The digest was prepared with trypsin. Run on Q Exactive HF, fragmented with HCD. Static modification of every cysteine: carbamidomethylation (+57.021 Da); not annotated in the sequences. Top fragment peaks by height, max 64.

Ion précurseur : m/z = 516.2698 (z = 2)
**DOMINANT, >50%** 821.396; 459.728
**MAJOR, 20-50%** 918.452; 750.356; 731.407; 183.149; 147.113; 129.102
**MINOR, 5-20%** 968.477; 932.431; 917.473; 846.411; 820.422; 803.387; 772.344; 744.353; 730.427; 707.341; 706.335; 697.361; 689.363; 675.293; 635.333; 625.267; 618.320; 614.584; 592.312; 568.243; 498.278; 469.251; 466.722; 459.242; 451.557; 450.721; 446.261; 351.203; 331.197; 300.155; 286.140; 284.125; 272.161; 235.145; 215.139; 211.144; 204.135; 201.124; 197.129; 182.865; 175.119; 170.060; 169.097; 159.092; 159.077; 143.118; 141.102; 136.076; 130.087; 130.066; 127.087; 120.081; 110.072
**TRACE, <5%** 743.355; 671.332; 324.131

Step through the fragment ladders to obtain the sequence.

The precursor, m/z 516.2698 with charge state 2+, has neutral mass 1030.525 Da.

With water plus a proton (19.018) as the starting point, the y ladder from the C-terminus reads:
y1 147.113: +128.095 = K
y3 351.203: +204.090 = a gap that could be F + G
y4 498.278: +147.075 = F
y5 635.333: +137.055 = H
y6 750.356: +115.023 = D
y7 821.396: +71.040 = A
y8 918.452: +97.056 = P
The gap from the last y ion to the whole peptide (MH+) is 113.08, which corresponds to L/I

That gives LPADHF<gap 204.090>K; these steps do not settle the rest. Read L as L or I.

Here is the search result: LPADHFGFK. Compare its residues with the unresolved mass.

GF weighs 204.090, for the gap of 204.090.
Peptide mass: 1030.524 Da (calculated).

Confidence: secure, 99%
Fragment annotation:
y1	147.113
y3	351.203
y4	498.278
y5	635.333
y6	750.356
y7	821.396
y8	918.452
y8^2	459.728
b2	211.144
y1-18	129.102
y1-17	130.087
y7-18	803.387
y8-18^2	450.721
a2	183.149
internal PA-28	141.102
internal PA	169.097
internal PAD	284.125
internal ADH	324.131
Imm-H	110.072
Imm-F	120.081